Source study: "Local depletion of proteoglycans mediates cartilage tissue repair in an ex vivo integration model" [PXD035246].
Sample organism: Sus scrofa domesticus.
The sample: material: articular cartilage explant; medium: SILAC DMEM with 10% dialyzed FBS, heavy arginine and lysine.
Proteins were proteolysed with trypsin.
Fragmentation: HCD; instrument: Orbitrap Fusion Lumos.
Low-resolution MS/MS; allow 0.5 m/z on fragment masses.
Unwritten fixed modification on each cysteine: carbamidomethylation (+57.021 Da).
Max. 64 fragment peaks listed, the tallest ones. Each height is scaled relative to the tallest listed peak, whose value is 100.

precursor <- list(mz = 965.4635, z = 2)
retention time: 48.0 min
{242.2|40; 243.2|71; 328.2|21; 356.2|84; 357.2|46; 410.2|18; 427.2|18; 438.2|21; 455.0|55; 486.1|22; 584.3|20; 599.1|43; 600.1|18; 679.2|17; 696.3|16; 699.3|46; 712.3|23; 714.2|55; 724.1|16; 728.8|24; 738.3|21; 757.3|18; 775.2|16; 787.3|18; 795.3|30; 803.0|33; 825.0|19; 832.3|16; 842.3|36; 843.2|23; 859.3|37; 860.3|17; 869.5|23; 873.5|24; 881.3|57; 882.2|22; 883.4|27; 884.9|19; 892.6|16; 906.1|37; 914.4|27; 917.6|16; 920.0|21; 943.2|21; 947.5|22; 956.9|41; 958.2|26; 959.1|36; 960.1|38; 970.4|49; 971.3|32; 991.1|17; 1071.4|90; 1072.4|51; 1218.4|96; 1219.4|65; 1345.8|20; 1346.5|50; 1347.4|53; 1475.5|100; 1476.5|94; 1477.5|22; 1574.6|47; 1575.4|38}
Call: GGQLVEQFTQQDLEDGR[+10.0083], very strong
PTMs: a heavy SILAC label on R17 | Chemical formula: C74[13C]6H126N20[15N]4O31 | Mass error: +1.1 ppm | Intensity explained: 64% | Bond coverage: 12 of 16 | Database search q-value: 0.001 | Protein: Laminin G domain-containing protein (CSPG4, A0A8D1YA48) | Organism: Sus scrofa | Stretches of unproven order: G1-Q3, E14-D15, G16-R17
Peak annotations: 242.2 = y(2), 243.2 = b(3), 328.2 = a(4), 356.2 = b(4), 427.2 = a(5), 438.2 = b(5)-NH3, 455.0 = b(5), 486.1 = y(4), 584.3 = b(6), 599.1 = y(5), 600.1 = y(5) 13C, 696.3 = y(6)-H2O, 712.3 = b(7), 714.2 = y(6), 738.3 = y(12)²⁺, 842.3 = y(7), 843.2 = y(7) 13C, 859.3 = b(8), 860.3 = b(8) 13C, 960.1 = b(9), 970.4 = y(8), 971.3 = y(8) 13C, 1071.4 = y(9), 1072.4 = y(9) 13C, 1218.4 = y(10), 1219.4 = y(10) 13C, 1346.5 = y(11), 1347.4 = y(11) 13C, 1475.5 = y(12), 1476.5 = y(12) 13C, 1574.6 = y(13), 1575.4 = y(13) 13C